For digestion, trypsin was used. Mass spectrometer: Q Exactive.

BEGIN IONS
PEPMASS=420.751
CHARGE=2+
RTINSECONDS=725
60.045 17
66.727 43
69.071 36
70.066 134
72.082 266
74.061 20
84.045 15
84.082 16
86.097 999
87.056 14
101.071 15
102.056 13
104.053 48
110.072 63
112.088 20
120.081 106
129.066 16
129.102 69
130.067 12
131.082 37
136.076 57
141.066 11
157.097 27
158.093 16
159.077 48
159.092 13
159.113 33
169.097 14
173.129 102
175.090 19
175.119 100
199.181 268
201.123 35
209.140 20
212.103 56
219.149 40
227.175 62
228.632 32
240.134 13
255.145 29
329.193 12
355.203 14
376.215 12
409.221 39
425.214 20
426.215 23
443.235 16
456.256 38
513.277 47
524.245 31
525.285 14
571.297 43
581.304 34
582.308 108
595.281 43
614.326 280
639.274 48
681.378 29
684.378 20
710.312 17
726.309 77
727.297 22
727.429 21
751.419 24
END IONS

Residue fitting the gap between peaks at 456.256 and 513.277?
Delta = 57.021; match: glycine (G) (residue mass 57.021).

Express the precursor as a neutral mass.
839.487 Da, where the mass equals 2 times (m/z − 1.00728).

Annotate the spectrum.
imm. S = 60.045, imm. P = 70.066, imm. T = 74.061, imm. L/I = 86.097, imm. R-NH3 = 112.088, int(TG-CO) = 131.082, int(TG-H2O) = 141.066, y1-NH3 = 158.093, int(TG) = 159.077, y1 = 175.119, a2 = 199.181, b2 = 227.175, y4(2+) = 228.632, y2-NH3 = 255.145, y7-H2O(2+) = 355.203, y4 = 456.256, y5 = 513.277, y6 = 614.326

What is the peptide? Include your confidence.
IITGPSPR
Conf.: good
Probable co-eluting peptide: MADDSFR (2+), giving y3 = 409.221, y4 = 524.245, y5 = 639.274, y6 = 710.312